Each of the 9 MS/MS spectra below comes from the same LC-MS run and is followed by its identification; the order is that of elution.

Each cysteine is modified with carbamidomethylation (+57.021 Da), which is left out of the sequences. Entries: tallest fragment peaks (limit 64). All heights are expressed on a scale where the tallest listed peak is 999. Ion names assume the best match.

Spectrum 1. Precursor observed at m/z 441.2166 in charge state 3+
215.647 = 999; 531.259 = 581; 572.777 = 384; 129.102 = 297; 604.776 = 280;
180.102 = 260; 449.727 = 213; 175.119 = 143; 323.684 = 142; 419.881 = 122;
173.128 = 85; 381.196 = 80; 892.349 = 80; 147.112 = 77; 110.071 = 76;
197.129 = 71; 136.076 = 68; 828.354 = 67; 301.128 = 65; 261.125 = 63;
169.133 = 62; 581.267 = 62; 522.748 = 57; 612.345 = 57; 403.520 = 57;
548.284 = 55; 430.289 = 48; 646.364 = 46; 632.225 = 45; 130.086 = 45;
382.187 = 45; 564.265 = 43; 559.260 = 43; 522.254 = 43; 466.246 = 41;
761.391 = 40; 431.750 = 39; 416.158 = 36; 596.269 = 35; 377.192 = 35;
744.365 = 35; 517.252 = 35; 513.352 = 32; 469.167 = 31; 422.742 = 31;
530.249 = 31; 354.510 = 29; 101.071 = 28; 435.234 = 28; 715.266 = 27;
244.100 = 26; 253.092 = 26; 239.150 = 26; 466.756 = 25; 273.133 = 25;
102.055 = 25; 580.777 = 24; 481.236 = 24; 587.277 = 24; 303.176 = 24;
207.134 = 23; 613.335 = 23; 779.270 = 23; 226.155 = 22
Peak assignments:
110.07,imm H
136.08,imm Y
175.12,y1
197.13,b2-CH4SO
207.13,y3-NH3^2+
215.65,y3^2+
253.09,HD internal
261.13,b2
273.13,YH-CO internal
301.13,YH internal
323.68,y5^2+
354.51,y8^3+
381.20,y6^2+
403.52,y9^3+
416.16,YHD internal
419.88,precursor-CH4SO^3+
430.29,y3
449.73,y7^2+
469.17,HDTD internal
522.25,y8-H2O^2+
522.75,y8-NH3^2+
531.26,y8^2+
572.78,y9-CH4SO^2+
596.27,y9-NH3^2+
604.78,y9^2+
646.36,y5
744.37,y6-NH3
761.39,y6
828.35,b7-CH4SO
892.35,b7
Top candidate: IM[Oxidation]YHDTDVRR
Conf.: very high
Chemical formula: C55H88N18O18S
Calculated mass: 1320.6245 Da
Measured neutral mass: 1320.628 Da

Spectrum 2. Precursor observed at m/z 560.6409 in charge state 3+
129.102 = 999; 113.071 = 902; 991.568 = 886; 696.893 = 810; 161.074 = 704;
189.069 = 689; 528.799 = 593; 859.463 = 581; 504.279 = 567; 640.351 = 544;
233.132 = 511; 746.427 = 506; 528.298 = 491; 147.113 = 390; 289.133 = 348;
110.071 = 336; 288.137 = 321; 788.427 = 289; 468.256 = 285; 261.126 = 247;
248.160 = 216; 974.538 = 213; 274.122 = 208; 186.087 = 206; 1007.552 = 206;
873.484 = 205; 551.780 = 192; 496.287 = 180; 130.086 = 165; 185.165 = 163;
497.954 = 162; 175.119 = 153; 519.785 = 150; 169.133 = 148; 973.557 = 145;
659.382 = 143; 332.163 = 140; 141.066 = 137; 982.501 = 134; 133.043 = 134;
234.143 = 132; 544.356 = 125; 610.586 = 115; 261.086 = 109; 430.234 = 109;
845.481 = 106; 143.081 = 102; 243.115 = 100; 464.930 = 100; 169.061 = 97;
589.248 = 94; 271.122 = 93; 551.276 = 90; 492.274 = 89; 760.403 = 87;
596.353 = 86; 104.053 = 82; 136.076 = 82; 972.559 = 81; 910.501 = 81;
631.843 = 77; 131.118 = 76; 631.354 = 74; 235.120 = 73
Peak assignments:
104.05,imm M
110.07,imm H
129.10,y1-H2O
130.09,y1-NH3
133.04,imm C(cam)
147.11,y1
161.07,a2
189.07,b2
234.14,y2
288.14,b3
464.93,y12^3+
468.26,y4
496.29,y9^2+
497.95,y13^3+
596.35,y5
631.84,y11-NH3^2+
640.35,y11^2+
696.89,y12^2+
746.43,y13^2+
973.56,y9-H2O
974.54,y9-NH3
991.57,y9
Top candidate: GMVLCKPGQIKPHSK
Conf.: very high
Chemical formula: C73H126N22O19S2
Calculated mass: 1678.9011 Da
Measured neutral mass: 1678.901 Da
Probably mixed in: M[Oxidation]LAEDLKQR, charge 2, m/z 560.29; its peaks: y1 175.12, b2 261.13, b3 332.16, y4 544.36, y5 659.38, y6 788.43, y7 859.46

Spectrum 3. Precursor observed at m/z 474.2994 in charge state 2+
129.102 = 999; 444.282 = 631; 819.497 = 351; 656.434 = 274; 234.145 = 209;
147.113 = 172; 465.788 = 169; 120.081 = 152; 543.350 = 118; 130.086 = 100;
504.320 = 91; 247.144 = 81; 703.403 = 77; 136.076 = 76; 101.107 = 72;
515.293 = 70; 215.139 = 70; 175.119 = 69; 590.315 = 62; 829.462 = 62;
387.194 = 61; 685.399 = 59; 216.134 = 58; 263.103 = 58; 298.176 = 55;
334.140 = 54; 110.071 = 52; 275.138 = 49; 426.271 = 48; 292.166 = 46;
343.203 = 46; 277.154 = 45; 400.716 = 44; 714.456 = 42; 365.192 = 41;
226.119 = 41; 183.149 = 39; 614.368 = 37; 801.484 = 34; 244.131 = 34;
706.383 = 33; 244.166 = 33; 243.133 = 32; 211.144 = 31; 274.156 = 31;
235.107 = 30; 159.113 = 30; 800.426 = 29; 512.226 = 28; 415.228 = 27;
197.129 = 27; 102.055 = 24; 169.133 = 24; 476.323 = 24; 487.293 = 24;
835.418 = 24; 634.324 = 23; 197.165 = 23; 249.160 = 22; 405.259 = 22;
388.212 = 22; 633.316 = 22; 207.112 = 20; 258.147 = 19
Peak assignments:
101.11,a1
129.10,y1-H2O
130.09,y1-NH3
136.08,imm Y
147.11,y1
169.13,VP-CO internal
183.15,PL-CO internal
197.13,VP internal
211.14,PL internal
216.13,y2-H2O
234.15,y2
249.16,YL-CO internal
274.16,b2-H2O
275.14,b2-NH3
277.15,YL internal
292.17,b2
298.18,PLS internal
426.27,y4-H2O
444.28,y4
465.79,precursor-NH3^2+
476.32,a4
487.29,b4-NH3
504.32,b4
543.35,y5
656.43,y6
714.46,b6
801.48,b7
819.50,y7
Top candidate: KYLVPLSK
Conf.: very high
Chemical formula: C46H78N10O11
Calculated mass: 946.5852 Da
Measured neutral mass: 946.584 Da

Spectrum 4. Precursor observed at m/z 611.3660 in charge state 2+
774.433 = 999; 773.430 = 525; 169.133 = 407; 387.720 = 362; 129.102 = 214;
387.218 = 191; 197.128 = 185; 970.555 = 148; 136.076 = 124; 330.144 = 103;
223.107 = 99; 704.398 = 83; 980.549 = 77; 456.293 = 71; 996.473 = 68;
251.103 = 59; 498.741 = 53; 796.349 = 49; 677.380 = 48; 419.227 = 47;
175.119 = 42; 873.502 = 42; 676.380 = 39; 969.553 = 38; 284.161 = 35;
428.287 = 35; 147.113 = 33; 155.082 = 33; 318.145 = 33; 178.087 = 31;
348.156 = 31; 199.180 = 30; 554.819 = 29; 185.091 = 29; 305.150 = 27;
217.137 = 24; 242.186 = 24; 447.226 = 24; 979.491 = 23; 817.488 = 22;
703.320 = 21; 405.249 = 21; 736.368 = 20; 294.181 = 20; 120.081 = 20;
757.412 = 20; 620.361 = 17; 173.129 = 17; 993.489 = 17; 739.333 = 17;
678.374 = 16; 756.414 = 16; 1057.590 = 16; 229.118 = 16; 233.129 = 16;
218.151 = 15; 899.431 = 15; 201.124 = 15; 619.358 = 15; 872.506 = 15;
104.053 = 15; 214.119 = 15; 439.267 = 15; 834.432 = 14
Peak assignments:
120.08,imm F
129.10,y1-H2O
136.08,imm Y
147.11,y1
201.12,y2-NH3
218.15,y2
242.19,b2
405.25,b3
554.82,y9^2+
704.40,y6
817.49,y7
980.55,y8
1057.59,b9-H2O
Top candidate: IKYIPEFIAK
Conf.: high
Chemical formula: C61H96N12O14
Calculated mass: 1220.7169 Da
Measured neutral mass: 1220.717 Da
Probably mixed in: YSPVPGYPALR, charge 2, m/z 610.33; its peaks: y1 175.12, b2 251.10, b3 348.16, b4 447.23, y4 456.29, y5 619.36, y6 676.38, y7 773.43, y9 969.55

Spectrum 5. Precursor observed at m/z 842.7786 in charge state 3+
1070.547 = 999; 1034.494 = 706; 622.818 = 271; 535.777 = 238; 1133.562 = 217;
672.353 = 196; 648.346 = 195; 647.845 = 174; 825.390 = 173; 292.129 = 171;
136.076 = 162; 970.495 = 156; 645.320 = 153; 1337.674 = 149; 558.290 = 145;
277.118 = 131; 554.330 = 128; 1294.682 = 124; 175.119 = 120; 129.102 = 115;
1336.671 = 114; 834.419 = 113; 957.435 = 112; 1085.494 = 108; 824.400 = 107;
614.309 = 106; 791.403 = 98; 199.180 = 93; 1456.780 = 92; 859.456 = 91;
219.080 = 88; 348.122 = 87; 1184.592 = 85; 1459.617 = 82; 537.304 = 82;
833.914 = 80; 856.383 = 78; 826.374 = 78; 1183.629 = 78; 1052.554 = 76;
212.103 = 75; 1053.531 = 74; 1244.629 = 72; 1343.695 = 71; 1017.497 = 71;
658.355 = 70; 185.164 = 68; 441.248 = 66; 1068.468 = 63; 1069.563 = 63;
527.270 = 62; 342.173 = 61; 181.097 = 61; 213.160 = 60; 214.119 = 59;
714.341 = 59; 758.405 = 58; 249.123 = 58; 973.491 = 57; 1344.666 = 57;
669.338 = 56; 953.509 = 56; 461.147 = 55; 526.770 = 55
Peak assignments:
129.10,y1-H2O
136.08,imm Y
185.16,VI-CO internal
212.10,PN internal
213.16,VI internal
214.12,NV internal
292.13,b2
526.77,y10-H2O^2+
527.27,y10-NH3^2+
535.78,y10^2+
558.29,y5
614.31,b11-NH3^2+
622.82,b11^2+
645.32,y6
672.35,b12^2+
758.41,y7
791.40,b7
859.46,y8
973.49,y9
1017.50,b9
1053.53,y10-NH3
1070.55,y10
1183.63,y11
1244.63,b11
1343.70,b12
1456.78,b13
Top candidate: YQTAQKAPEINVIPNTISPNEAK
Conf.: very high
Chemical formula: C111H180N30O37
Calculated mass: 2525.3126 Da
Measured neutral mass: 2525.314 Da

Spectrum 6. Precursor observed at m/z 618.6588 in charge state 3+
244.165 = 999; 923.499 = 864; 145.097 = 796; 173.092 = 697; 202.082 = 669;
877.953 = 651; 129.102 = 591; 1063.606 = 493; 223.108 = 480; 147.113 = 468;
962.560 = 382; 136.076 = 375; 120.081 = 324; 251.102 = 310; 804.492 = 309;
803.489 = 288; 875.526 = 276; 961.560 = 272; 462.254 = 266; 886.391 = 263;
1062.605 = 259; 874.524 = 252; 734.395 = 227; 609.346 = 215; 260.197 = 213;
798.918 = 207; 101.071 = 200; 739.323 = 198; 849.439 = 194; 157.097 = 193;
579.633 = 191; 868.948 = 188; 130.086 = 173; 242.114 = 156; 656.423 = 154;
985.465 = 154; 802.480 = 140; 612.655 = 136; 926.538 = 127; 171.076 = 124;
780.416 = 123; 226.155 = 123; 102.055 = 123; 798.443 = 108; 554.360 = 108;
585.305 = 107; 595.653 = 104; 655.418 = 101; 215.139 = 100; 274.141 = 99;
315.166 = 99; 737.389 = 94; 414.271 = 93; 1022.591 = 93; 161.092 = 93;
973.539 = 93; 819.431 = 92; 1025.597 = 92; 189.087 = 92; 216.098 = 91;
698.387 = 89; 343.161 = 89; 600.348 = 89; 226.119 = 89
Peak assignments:
101.07,imm Q
102.06,imm E
120.08,imm F
129.10,a2
130.09,y1-NH3
136.08,imm Y
147.11,y1
157.10,b2
260.20,y2
612.66,precursor-H2O^3+
734.40,y12^2+
798.44,y6
798.92,y13^2+
849.44,y14^2+
868.95,y15-H2O^2+
877.95,y15^2+
926.54,y7
1025.60,y8
Top candidate: VGTEEQNAVKDFYIIK
Conf.: very high
Chemical formula: C84H132N20O27
Calculated mass: 1852.9571 Da
Measured neutral mass: 1852.955 Da
Probably mixed in: TATSAFLQGIPK, charge 2, m/z 617.35; its peaks: b2 173.09, y2 244.17, b3 274.14, y4 414.27, y6 655.42, y7 802.48

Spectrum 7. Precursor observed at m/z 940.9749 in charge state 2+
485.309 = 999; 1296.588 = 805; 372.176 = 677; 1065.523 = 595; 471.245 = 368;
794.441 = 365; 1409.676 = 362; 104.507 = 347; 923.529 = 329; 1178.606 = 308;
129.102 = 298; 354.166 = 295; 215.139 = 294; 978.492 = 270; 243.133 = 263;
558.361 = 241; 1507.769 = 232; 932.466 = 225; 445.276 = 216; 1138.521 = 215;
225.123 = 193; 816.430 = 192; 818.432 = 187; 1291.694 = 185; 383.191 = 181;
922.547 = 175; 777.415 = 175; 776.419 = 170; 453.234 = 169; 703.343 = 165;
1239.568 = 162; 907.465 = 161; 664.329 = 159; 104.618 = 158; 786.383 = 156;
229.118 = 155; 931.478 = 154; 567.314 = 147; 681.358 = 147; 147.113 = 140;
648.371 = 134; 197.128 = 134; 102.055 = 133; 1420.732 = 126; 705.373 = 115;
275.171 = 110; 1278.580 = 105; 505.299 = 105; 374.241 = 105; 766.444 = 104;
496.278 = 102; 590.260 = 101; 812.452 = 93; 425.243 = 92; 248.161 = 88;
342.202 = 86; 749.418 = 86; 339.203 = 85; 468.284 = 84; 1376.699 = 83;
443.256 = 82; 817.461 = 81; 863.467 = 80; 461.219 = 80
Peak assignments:
102.06,imm E
129.10,y1-H2O
147.11,y1
248.16,y2
461.22,b4
505.30,y5
590.26,b5
703.34,b6
705.37,y7
776.42,y8
816.43,b7
818.43,y16^2+
907.47,y9
932.47,precursor-NH3^2+
978.49,y10
1065.52,y11
1178.61,y12
1291.69,y13
1420.73,y14
1507.77,y15
Top candidate: MNKSELISAMAAESGLTK
Conf.: very high
Chemical formula: C78H137N21O28S2
Calculated mass: 1879.9383 Da
Measured neutral mass: 1879.935 Da
Probably mixed in: EIEVLGTCDNTYPLQK, charge 2, m/z 940.46; its peaks: b2 243.13, y2 275.17, b3 372.18, b4 471.25, y4 485.31, y5 648.37, y6 749.42, y7 863.47, y9 1138.52, y10 1239.57, y11 1296.59, y12 1409.68

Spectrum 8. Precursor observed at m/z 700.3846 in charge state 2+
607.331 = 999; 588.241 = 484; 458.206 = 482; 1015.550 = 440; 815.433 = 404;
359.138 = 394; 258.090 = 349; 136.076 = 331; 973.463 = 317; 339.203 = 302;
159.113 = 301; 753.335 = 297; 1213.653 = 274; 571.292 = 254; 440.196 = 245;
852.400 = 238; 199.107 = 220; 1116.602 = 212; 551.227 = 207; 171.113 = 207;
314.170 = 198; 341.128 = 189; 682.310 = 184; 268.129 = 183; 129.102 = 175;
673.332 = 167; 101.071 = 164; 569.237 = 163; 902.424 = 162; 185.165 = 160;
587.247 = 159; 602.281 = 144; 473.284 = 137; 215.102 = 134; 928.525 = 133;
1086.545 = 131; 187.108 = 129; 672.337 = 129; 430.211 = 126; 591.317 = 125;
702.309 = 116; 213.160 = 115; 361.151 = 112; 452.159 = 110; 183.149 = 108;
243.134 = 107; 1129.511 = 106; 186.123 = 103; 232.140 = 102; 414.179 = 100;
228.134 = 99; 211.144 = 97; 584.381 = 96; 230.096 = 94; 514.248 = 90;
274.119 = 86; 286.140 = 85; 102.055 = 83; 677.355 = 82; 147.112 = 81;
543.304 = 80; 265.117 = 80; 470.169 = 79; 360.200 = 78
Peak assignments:
101.07,imm Q
159.11,a2
187.11,b2
232.14,y2
268.13,PTS-H2O internal
286.14,PTS internal
360.20,y3
473.28,y4
514.25,PTSID internal
607.33,y11^2+
815.43,y7
928.53,y8
1015.55,y9
1116.60,y10
1213.65,y11
Top candidate: SVPTSIDQVLQGR
Conf.: high
Chemical formula: C59H102N18O21
Calculated mass: 1398.7467 Da
Measured neutral mass: 1398.755 Da

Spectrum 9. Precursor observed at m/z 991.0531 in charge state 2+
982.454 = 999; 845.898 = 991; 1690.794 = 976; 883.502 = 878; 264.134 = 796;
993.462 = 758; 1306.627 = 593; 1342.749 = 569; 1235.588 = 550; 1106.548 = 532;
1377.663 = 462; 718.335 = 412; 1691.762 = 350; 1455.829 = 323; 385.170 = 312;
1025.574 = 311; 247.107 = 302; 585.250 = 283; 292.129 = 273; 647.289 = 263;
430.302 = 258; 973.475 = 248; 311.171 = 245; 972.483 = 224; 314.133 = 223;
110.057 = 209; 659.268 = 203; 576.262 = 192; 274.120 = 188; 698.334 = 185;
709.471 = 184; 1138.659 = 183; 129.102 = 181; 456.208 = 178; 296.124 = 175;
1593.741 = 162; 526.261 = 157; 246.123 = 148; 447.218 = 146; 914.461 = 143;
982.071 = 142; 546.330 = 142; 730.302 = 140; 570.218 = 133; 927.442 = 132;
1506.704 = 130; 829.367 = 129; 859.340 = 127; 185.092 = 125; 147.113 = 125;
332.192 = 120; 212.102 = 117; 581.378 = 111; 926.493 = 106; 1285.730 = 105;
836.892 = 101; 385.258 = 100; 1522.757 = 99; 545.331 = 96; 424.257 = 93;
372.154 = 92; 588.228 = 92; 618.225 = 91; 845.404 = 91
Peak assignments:
296.12,b3-NH3
385.26,y3
526.26,b5
581.38,y5
709.47,y6
883.50,y17^2+
1025.57,y10
1138.66,y11
1285.73,y12
1342.75,y13
1455.83,y14
Top candidate: NTPNVIGFLGGSDKPVPLR
Conf.: high
Chemical formula: C89H145N25O26
Calculated mass: 1980.0793 Da
Measured neutral mass: 1980.092 Da
Probably mixed in: QYPSEAAELFQAAEDNAK, charge 2, m/z 991.46; its peaks: y1 147.11, b2 292.13, y3 332.19, y4 447.22, y5 576.26, y7 718.34, y9 993.46, y10 1106.55, y11 1235.59, y12 1306.63, y13 1377.66, y14 1506.70, y15 1593.74, y16 1690.79

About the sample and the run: Pellets and lyophilized supernatants were lysed in SDS/TEAB, reduced with DTT, alkylated with IAA and trypsin-digested on S-Trap columns. 1D nanoLC-MS/MS ran on a 75 cm C18 column with a 140 min gradient on an Orbitrap Exploris 480, top-15 DDA. The sample was digested using trypsin. Spectra from Orbitrap Exploris 480, fragmentation method HCD.